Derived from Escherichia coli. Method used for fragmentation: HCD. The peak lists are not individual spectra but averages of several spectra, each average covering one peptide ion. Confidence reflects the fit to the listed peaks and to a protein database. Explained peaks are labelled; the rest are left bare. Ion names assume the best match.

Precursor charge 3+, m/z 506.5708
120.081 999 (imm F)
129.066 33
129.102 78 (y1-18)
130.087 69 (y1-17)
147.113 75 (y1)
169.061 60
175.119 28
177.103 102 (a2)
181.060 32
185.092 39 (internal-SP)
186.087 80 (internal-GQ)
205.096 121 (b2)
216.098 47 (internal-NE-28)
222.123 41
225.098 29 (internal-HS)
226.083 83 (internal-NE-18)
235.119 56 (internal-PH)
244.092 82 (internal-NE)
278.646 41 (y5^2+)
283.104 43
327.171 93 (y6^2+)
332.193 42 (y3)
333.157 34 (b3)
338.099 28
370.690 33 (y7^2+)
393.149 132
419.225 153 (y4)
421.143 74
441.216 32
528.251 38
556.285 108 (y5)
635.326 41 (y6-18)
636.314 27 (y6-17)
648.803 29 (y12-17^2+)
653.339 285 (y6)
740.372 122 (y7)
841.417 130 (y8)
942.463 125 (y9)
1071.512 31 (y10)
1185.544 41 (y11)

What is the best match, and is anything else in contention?
FGQNETTSPHSGQK
Match probability: 99%

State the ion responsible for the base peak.
The ion at m/z 120.081 is imm F, corresponding to the immonium ion of phenylalanine.

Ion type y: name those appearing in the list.
y1, y3, y4, y5, y6, y7, y8, y9, y10 and y11.

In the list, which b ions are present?
b2 and b3.